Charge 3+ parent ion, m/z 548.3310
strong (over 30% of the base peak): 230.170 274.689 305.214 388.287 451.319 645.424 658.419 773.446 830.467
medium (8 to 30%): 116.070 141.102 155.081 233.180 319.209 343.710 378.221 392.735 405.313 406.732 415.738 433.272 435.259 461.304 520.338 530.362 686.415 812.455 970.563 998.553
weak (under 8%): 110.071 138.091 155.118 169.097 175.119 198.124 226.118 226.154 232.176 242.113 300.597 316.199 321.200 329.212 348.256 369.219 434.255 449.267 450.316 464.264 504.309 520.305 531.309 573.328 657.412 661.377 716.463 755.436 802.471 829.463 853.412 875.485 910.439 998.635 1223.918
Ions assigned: 645.424: y3, 451.319: y1, 658.419: a4, 830.467: b6, 305.214: tag ion, 274.689: y2^2, 773.446: b5, 812.455: b6-H2O, 433.272: b1, 686.415: b4, 141.102: internal PA-CO, 530.362: y2-H2O, 155.081: internal GP, 970.563: a8, 998.553: b8, 226.118: internal GPA, 504.309: b2, 573.328: b3, 802.471: a6, 242.113: internal SGP, 755.436: b5-H2O, 716.463: y4, 169.097: internal PA
Candidate peptides:
1. [TMTpro]-QAS[Dehydrated]ISGPAPPK[TMTpro] - strong
Mods: a TMTpro tag on the N-terminus, dehydration on S3 and a TMTpro tag on K11
Mass error: +0.8 ppm
Bonds covered: 10 of 10
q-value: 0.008
Neutral mass: 1641.971 Da
Stretches of unproven order: none

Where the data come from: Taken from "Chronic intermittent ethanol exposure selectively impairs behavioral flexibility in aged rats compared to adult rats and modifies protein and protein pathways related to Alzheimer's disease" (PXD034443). Sample species: Rattus norvegicus. Sample details: material: hippocampus; time: aged (70 weeks old at start); extract: phosphopeptide enrichment; tmt mix: ethanol gavage and water gavage rats; fraction: 11. Protein digestion was performed with trypsin. These spectra were measured on Q Exactive HF.